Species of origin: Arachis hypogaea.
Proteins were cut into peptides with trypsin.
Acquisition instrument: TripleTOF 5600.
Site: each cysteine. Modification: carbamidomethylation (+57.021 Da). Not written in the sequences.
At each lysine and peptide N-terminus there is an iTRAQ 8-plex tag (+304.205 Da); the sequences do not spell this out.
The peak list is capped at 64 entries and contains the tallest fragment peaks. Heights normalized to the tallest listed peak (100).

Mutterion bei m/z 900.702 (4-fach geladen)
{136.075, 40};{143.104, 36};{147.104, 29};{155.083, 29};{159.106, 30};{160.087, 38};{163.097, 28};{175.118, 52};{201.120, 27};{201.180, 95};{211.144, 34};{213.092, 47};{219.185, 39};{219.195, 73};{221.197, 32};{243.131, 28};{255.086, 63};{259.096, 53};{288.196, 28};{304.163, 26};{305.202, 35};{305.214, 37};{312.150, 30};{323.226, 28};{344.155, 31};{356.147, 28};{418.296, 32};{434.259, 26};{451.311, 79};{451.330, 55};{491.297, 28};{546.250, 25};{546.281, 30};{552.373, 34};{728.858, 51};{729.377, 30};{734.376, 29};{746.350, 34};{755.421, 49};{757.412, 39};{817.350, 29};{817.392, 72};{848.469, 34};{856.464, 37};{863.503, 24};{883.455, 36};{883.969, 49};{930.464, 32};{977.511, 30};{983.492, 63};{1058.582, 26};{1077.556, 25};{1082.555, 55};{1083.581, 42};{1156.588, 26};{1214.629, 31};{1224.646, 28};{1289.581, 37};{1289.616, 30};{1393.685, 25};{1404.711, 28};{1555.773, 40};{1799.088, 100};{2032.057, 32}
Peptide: QLRPYM(+15.99)ESMVPLPGIYDPDFIAANQEER
Match probability: 55%
Other contenders: QLRPYMESM(+15.99)VPLPGIYDPDFIAANQEER 30%
Measured neutral mass: 3598.779 Da
Fragment assignments, assuming the first:
  136.075 immonium Y
  175.118 y_1
  304.163 y_2
  305.214 cleaved tag
  728.858 b_9²⁺
  746.350 y_6
  817.392 y_7
  883.455 b_12²⁺
  930.464 y_8
  1289.616 y_11
  1555.773 b_10